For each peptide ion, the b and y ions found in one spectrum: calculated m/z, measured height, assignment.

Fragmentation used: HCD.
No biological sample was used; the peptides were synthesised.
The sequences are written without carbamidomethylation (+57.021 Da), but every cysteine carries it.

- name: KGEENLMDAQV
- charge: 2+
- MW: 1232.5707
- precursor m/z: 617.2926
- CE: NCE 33
- mz 118.086; ab 4595; annotation y1+
- mz 186.124; ab 550; annotation b2+
- mz 246.145; ab 2111; annotation y2+
- mz 315.166; ab 857; annotation b3+
- mz 317.182; ab 277; annotation y3+
- mz 336.172; ab 859; annotation b6++
- mz 401.692; ab 705; annotation b7++
- mz 444.209; ab 1198; annotation b4+
- mz 459.205; ab 1550; annotation b8++
- mz 558.252; ab 3135; annotation b5+
- mz 671.336; ab 9563; annotation b6+
- mz 802.376; ab 4151; annotation b7+
- mz 917.403; ab 10000; annotation b8+
- mz 988.440; ab 3503; annotation b9+
- mz 1116.499; ab 1107; annotation b10+

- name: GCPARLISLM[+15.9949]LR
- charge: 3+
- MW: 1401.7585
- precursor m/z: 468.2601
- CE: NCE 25
- mz 175.119; ab 27; annotation y1+
- mz 218.059; ab 1001; annotation b2+
- mz 274.665; ab 8; annotation y4++
- mz 288.203; ab 20; annotation y2+
- mz 318.181; ab 23; annotation y5++
- mz 328.171; ab 35; annotation b6++
- mz 384.713; ab 38; annotation b7++
- mz 428.229; ab 9; annotation b8++
- mz 435.238; ab 46; annotation y3+
- mz 509.316; ab 34; annotation y8++
- mz 542.250; ab 16; annotation b5+
- mz 544.834; ab 132; annotation y9++
- mz 548.323; ab 34; annotation y4+
- mz 593.360; ab 10000; annotation y10++
- mz 635.354; ab 295; annotation y5+
- mz 655.334; ab 66; annotation b6+
- mz 748.439; ab 23; annotation y6+
- mz 768.419; ab 18; annotation b7+
- mz 861.523; ab 13; annotation y7+

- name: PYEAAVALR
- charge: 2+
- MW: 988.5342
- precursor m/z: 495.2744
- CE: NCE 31
- mz 175.119; ab 1733; annotation y1+
- mz 261.123; ab 3188; annotation b2+
- mz 359.240; ab 705; annotation y3+
- mz 390.166; ab 2084; annotation b3+
- mz 458.309; ab 1331; annotation y4+
- mz 461.203; ab 787; annotation b4+
- mz 529.346; ab 2111; annotation y5+
- mz 532.240; ab 397; annotation b5+
- mz 600.383; ab 4543; annotation y6+
- mz 729.425; ab 10000; annotation y7+
- mz 892.489; ab 5596; annotation y8+

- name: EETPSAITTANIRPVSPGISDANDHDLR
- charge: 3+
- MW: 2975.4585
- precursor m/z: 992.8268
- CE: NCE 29
- mz 175.119; ab 709; annotation y1+
- mz 259.092; ab 2581; annotation b2+
- mz 288.203; ab 4761; annotation y2+
- mz 360.140; ab 905; annotation b3+
- mz 540.289; ab 3162; annotation y4+
- mz 615.262; ab 297; annotation b6+
- mz 655.310; ab 1020; annotation y12++
- mz 655.316; ab 1020; annotation y5+
- mz 698.826; ab 434; annotation y13++
- mz 728.346; ab 338; annotation b7+
- mz 796.887; ab 369; annotation y15++
- mz 840.396; ab 1440; annotation y7+
- mz 874.937; ab 1047; annotation y16++
- mz 931.479; ab 849; annotation y17++
- mz 988.501; ab 1455; annotation y18++
- mz 1024.019; ab 1617; annotation y19++
- mz 1042.455; ab 734; annotation y9+
- mz 1074.543; ab 3030; annotation y20++
- mz 1125.067; ab 10000; annotation y21++
- mz 1155.539; ab 241; annotation y10+
- mz 1181.609; ab 4641; annotation y22++
- mz 1217.128; ab 2206; annotation y23++
- mz 1260.644; ab 1322; annotation y24++
- mz 1309.170; ab 5586; annotation y25++
- mz 1359.694; ab 591; annotation y26++

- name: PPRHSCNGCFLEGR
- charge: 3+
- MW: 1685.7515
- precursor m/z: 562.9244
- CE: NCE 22
- mz 175.119; ab 1569; annotation y1+
- mz 232.140; ab 4189; annotation y2+
- mz 288.156; ab 684; annotation b5++
- mz 361.183; ab 1569; annotation y3+
- mz 368.171; ab 1041; annotation b6++
- mz 425.193; ab 2363; annotation b7++
- mz 453.704; ab 1404; annotation b8++
- mz 474.267; ab 1815; annotation y4+
- mz 488.273; ab 898; annotation b4+
- mz 533.719; ab 4475; annotation b9++
- mz 600.250; ab 862; annotation y10++
- mz 607.253; ab 2415; annotation b10++
- mz 621.336; ab 3201; annotation y5+
- mz 663.795; ab 1768; annotation b11++
- mz 668.780; ab 1046; annotation y11++
- mz 728.316; ab 8110; annotation b12++
- mz 746.830; ab 706; annotation y12++
- mz 781.366; ab 1148; annotation y6+
- mz 795.357; ab 10000; annotation y13++
- mz 838.388; ab 1337; annotation y7+
- mz 952.431; ab 1252; annotation y8+

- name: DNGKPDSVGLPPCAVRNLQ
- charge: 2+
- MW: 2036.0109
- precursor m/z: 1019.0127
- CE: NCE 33
- mz 147.076; ab 1161; annotation y1+
- mz 230.077; ab 642; annotation b2+
- mz 260.160; ab 203; annotation y2+
- mz 287.099; ab 677; annotation b3+
- mz 512.246; ab 332; annotation b5+
- mz 527.777; ab 531; annotation y9++
- mz 530.305; ab 361; annotation y4+
- mz 627.273; ab 313; annotation b6+
- mz 629.373; ab 280; annotation y5+
- mz 700.410; ab 425; annotation y6+
- mz 813.374; ab 346; annotation b8+
- mz 957.493; ab 925; annotation y8+
- mz 961.499; ab 238; annotation y18++
- mz 983.479; ab 538; annotation b10+
- mz 1054.546; ab 10000; annotation y9+
- mz 1167.630; ab 547; annotation y10+
- mz 1224.652; ab 2644; annotation y11+
- mz 1323.720; ab 443; annotation y12+
- mz 1410.752; ab 898; annotation y13+
- mz 1622.832; ab 1203; annotation y15+

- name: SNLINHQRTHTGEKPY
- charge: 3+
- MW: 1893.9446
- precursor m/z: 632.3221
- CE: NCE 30
- mz 202.082; ab 6250; annotation b2+
- mz 279.134; ab 10000; annotation y2+
- mz 297.150; ab 238; annotation y5++
- mz 315.166; ab 3826; annotation b3+
- mz 407.229; ab 522; annotation y3+
- mz 428.250; ab 515; annotation b4+
- mz 544.778; ab 348; annotation y9++
- mz 593.293; ab 355; annotation y5+
- mz 601.313; ab 639; annotation b10++
- mz 608.807; ab 1144; annotation y10++
- mz 651.837; ab 995; annotation b11++
- mz 677.337; ab 1846; annotation y11++
- mz 679.352; ab 346; annotation b6+
- mz 680.347; ab 412; annotation b12++
- mz 694.341; ab 548; annotation y6+
- mz 734.358; ab 3601; annotation y12++
- mz 744.869; ab 1185; annotation b13++
- mz 790.900; ab 3076; annotation y13++
- mz 808.916; ab 5757; annotation b14++
- mz 831.400; ab 370; annotation y7+
- mz 847.442; ab 1694; annotation y14++
- mz 963.512; ab 297; annotation b8+
- mz 1302.666; ab 311; annotation b11+

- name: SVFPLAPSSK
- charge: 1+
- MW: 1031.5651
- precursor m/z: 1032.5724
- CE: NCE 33
- mz 147.113; ab 251; annotation y1+
- mz 187.108; ab 961; annotation b2+
- mz 234.145; ab 1343; annotation y2+
- mz 321.177; ab 916; annotation y3+
- mz 334.176; ab 955; annotation b3+
- mz 418.230; ab 10000; annotation y4+
- mz 431.229; ab 1478; annotation b4+
- mz 489.267; ab 3030; annotation y5+
- mz 544.313; ab 470; annotation b5+
- mz 602.351; ab 286; annotation y6+
- mz 615.350; ab 754; annotation b6+
- mz 699.404; ab 4238; annotation y7+
- mz 846.472; ab 1299; annotation y8+

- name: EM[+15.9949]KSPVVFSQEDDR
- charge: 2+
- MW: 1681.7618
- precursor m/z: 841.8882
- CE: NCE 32
- mz 175.119; ab 1436; annotation y1+
- mz 277.085; ab 927; annotation b2+
- mz 290.146; ab 2260; annotation y2+
- mz 405.173; ab 793; annotation y3+
- mz 405.180; ab 793; annotation b3+
- mz 492.212; ab 1371; annotation b4+
- mz 534.215; ab 349; annotation y4+
- mz 596.286; ab 445; annotation y10++
- mz 639.802; ab 148; annotation y11++
- mz 639.805; ab 148; annotation b11++
- mz 662.274; ab 355; annotation y5+
- mz 688.333; ab 81; annotation b6+
- mz 703.849; ab 863; annotation y12++
- mz 749.306; ab 1660; annotation y6+
- mz 777.367; ab 314; annotation y13++
- mz 787.402; ab 146; annotation b7+
- mz 896.374; ab 3499; annotation y7+
- mz 995.443; ab 2581; annotation y8+
- mz 1094.511; ab 514; annotation y9+
- mz 1191.564; ab 10000; annotation y10+
- mz 1278.596; ab 3882; annotation y11+
- mz 1278.604; ab 3882; annotation b11+
- mz 1393.630; ab 84; annotation b12+
- mz 1406.691; ab 801; annotation y12+

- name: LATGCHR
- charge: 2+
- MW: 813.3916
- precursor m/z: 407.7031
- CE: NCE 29
- mz 175.119; ab 3994; annotation y1+
- mz 185.128; ab 3833; annotation b2+
- mz 265.119; ab 534; annotation y4++
- mz 315.642; ab 3032; annotation y5++
- mz 351.161; ab 1259; annotation y6++
- mz 472.209; ab 1232; annotation y3+
- mz 529.230; ab 4602; annotation y4+
- mz 630.278; ab 10000; annotation y5+
- mz 701.315; ab 4680; annotation y6+